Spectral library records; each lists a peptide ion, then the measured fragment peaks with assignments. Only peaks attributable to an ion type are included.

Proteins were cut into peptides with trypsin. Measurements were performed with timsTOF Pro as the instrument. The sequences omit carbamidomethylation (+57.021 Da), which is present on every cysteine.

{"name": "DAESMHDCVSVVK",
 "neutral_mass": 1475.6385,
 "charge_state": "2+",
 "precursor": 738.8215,
 "mz": [246.178,385.131,432.277,472.236,523.181,581.267,729.809,943.464,1161.523,1213.441,1231.462,1290.566,1330.535],
 "RelativeIntensity": [58,48,100,56,45,39,58,93,30,28,39,30,33],
 "ion": ["y2","b4-H2O","y4","y8++","b9++","y10++","p-H2O++","y8","y10","b11-H2O","b11","y11","b12"]}
Estimated confidence: 99%

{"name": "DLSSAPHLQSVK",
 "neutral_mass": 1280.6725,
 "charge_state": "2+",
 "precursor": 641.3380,
 "mz": [316.149,456.207,483.766,527.285,527.787,563.288,574.349,583.827,708.329,711.406,808.457,879.482,949.464,966.538,1053.562],
 "RelativeIntensity": [9,25,10,18,23,9,20,14,9,12,100,15,11,8,44],
 "ion": ["b3","b5-H2O","y9++","y10++","y10++ isotope","int(PHLQS)","y5","y11++","b7","y6","y7","y8","b9","y9","y10"]}
Estimated confidence: 99%